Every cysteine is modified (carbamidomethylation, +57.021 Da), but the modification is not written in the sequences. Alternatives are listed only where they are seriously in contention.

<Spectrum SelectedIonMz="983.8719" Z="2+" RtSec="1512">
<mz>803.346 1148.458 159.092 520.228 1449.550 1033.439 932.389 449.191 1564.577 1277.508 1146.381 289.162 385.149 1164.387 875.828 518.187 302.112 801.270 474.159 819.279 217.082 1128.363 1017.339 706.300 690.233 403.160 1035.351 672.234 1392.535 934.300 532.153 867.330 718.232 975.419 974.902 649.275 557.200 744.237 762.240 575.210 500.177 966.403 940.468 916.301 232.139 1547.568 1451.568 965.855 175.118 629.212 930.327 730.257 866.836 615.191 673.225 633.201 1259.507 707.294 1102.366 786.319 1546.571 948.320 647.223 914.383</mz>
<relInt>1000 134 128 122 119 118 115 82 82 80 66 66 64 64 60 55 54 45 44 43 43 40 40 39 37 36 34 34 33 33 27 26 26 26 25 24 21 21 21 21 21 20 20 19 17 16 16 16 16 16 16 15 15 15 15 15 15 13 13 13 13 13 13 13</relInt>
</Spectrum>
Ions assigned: 159.092 Imm-W | 175.118 y1 | 217.082 b2 | 232.139 y2 | 289.162 y3 | 302.112 WD internal | 385.149 b3-H2O | 403.160 b3 | 449.191 y4 | 474.159 WDGD internal | 500.177 b4-H2O | 518.187 b4 | 520.228 y5 | 557.200 b5-H2O | 575.210 b5 | 649.275 y6 | 672.234 b6-H2O | 690.233 b6 | 706.300 y7 | 786.319 y8-NH3 | 801.270 b7-H2O | 803.346 y8 | 819.279 b7 | 866.836 y16-H2O^2 | 867.330 y16-NH3^2 | 875.828 y16^2 | 914.383 y9-H2O | 916.301 b8-H2O | 932.389 y9 | 934.300 b8 | 1017.339 b9-H2O | 1033.439 y10 | 1035.351 b9 | 1146.381 b10-H2O | 1148.458 y11 | 1164.387 b10 | 1259.507 y12-H2O | 1277.508 y12 | 1392.535 y13 | 1449.550 y14 | 1546.571 y15-H2O | 1547.568 y15-NH3 | 1564.577 y15
Rank 1: DTWDGDEDTEPGEACGGR, probability 0.99
Elemental formula: C77H111N23O36S
Calculated mass: 1965.7283 Da
Share of listed intensity explained: 89%
Cleavages seen: 16 of 17
Neutral mass: 1965.729 Da
Order not fixed by the main ion series: D1-T2

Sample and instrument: Conditions of this sample: run type: standard. MS2 fragmentation method: HCD. Source: synthetic peptides.